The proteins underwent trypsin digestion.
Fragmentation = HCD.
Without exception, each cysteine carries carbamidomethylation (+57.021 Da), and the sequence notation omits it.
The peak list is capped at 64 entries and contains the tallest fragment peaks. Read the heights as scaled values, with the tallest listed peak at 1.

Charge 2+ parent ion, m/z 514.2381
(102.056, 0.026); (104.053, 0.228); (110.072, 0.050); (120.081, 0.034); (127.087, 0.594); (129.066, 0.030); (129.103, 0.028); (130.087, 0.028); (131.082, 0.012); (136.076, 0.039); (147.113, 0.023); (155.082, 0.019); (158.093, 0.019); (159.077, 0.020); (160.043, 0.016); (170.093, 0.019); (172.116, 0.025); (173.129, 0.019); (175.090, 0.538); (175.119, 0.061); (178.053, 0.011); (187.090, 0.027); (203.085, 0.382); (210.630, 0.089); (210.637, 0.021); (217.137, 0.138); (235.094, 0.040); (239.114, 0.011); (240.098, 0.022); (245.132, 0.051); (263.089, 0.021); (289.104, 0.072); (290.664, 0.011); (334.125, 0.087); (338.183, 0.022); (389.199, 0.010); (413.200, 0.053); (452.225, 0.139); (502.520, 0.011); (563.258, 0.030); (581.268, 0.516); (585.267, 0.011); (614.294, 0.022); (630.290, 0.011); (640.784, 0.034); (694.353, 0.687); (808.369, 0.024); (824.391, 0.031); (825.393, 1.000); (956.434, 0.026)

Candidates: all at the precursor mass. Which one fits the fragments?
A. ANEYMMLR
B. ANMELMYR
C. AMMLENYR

C (AMMLENYR).

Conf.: confident
Fragment assignments:
y1+	175.12
y2+	338.18
y3+	452.23
y4+	581.27
y5+	694.35
y6+	825.39
y6++	413.20
y7+	956.43
b2+	203.09
b3+	334.13
y1-NH3+	158.09
y4-H2O+	563.26
y6-NH3+	808.37
a2+	175.09
int. ML-CO	217.14
int. MM-CO	235.09
int. ML	245.13
int. MM	263.09
imm(E)	102.06
imm(M)	104.05
imm(Y)	136.08